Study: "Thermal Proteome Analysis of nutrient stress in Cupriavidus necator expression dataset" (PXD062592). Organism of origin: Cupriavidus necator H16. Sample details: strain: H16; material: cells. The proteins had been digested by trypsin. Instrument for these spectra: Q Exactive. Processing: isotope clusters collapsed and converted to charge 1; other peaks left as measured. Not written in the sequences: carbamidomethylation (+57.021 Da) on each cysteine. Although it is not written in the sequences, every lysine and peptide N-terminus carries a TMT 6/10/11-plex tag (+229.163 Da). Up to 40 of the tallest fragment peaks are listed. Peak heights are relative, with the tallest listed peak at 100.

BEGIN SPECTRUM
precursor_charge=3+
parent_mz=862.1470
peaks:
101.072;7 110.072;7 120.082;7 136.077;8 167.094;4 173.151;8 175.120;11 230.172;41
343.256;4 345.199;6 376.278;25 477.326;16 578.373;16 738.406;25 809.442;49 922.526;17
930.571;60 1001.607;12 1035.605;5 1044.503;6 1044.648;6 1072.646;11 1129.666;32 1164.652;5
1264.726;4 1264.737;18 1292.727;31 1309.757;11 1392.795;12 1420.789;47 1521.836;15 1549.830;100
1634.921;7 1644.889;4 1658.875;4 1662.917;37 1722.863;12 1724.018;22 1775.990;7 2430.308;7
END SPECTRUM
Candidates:
  DKLDAAGYQELIACTTK (prob. 0.99)
PTMs: only the fixed ones
Formula: C105[13C]12H193N24[15N]3O35S
Calculated mass: 2583.4187 Da
Intensity explained: 85%
Cleavages seen: 14 of 16
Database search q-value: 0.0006
Taxon: Cupriavidus necator
Assignments:
  101.072 Q immonium
  136.077 Y immonium
  230.172 tag ion
  345.199 b(1)
  376.278 y(1)
  477.326 y(2)
  578.373 y(3)
  738.406 y(4)
  809.442 y(5)
  922.526 y(6)
  930.571 b(4)
  1001.607 b(5)
  1035.605 y(7)
  1044.648 a(6)
  1072.646 b(6)
  1129.666 b(7)
  1164.652 y(8)
  1264.737 a(8)
  1292.727 b(8)
  1392.795 a(9)
  1420.789 b(9)
  1521.836 a(10)
  1549.830 b(10)
  1634.921 a(11)
  1662.917 b(11)
  1775.990 b(12)